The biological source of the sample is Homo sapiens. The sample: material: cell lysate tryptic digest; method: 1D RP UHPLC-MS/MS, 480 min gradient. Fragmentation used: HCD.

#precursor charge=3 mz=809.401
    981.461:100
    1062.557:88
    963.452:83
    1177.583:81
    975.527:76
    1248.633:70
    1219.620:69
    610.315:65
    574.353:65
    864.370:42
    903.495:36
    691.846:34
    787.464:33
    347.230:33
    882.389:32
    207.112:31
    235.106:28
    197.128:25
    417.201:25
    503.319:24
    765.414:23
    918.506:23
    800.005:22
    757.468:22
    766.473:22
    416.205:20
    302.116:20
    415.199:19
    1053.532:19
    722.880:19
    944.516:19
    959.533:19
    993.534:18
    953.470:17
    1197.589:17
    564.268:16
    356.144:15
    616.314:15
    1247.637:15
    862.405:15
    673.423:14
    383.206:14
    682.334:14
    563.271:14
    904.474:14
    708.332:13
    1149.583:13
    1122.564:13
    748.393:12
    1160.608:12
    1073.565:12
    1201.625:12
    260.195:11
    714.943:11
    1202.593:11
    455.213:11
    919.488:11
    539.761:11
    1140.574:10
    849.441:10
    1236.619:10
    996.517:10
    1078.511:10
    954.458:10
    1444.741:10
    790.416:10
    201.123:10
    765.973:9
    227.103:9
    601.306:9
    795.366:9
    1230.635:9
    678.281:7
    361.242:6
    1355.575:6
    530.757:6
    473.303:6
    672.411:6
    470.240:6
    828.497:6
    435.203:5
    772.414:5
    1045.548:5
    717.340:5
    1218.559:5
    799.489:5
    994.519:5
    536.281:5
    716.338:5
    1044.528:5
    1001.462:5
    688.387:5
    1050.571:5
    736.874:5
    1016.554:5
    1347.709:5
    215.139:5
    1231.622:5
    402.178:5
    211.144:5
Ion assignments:
- 260.195: y2 +LK
- 347.230: y3 +S
- 503.319: y5 +GV
- 574.353: y6 +A
- 673.423: y7 +V
- 787.464: y8 +N
- 918.506: y9 +M
- 975.527: y10 +G
- 1062.557: y11 +S
- 1248.633: y12 +W
- 1347.709: y13 +V
- 1444.741: y14 +P
- 722.880: y14++
- 772.414: y15++ +V
- 536.281: b5
- 708.332: b7 +GD
- 795.366: b8 +S
- 882.389: b9 +S
- 981.461: b10 +V
- 1078.511: b11 +P
- 539.761: b11++
- 1177.583: b12 +V
- 682.334: b13++ +W
- 215.139: y4-NH3++
- 1230.635: y12-H2O
- 1231.622: y12-NH3
- 616.314: y12-NH3++
- 963.452: b10-H2O
- 530.757: b11-H2O++
- 953.470: a10
- 1149.583: a12
- 197.128: int VP
- 201.123: int SL
- 383.206: int PVW
- 402.178: int GMNV
- 470.240: int PVWS
Top hit: VLGEHGDSSVPVWSGMNVAGVSLK via the M+1 peak, 0.90
Formula: C106H169N29O34S
Monoisotopic mass: 2424.2107 Da
From protein: L-lactate dehydrogenase A chain (LDHA, P00338)
Protein positions: 189-212
Stretches of unproven order: V1-H5, G6-D7, G20-V21, L23-K24